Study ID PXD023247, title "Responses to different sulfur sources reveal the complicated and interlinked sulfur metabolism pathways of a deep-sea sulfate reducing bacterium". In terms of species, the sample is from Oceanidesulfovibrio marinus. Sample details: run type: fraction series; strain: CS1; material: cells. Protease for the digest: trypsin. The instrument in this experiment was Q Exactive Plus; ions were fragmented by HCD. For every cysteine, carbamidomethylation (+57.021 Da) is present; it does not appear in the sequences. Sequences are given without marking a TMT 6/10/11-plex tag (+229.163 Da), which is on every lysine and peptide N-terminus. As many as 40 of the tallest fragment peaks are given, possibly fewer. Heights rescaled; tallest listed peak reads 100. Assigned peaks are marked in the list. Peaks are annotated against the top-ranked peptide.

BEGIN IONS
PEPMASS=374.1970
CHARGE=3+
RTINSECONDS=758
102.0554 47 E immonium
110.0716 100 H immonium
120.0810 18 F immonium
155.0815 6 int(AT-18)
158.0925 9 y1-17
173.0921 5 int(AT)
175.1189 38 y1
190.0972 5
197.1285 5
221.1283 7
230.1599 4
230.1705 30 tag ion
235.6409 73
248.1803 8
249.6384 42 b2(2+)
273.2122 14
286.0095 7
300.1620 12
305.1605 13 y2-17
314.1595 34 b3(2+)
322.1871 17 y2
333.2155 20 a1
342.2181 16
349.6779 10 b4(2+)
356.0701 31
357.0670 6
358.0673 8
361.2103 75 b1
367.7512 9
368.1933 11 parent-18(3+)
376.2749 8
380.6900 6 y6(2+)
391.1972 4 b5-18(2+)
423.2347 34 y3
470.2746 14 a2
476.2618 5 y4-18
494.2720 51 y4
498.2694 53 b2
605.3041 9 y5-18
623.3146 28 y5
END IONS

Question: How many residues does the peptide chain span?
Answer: It has 7 residues.

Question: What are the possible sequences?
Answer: MHEATFR
Reliability: confident, 99%

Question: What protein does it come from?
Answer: Disulfide reductase (DQK91_21720, A0A6P1ZBR9), residues 72 to 78.

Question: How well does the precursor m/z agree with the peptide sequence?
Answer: Using the theoretical m/z of 374.1972, one obtains an error of -0.6 ppm.

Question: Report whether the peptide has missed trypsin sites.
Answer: No site was missed.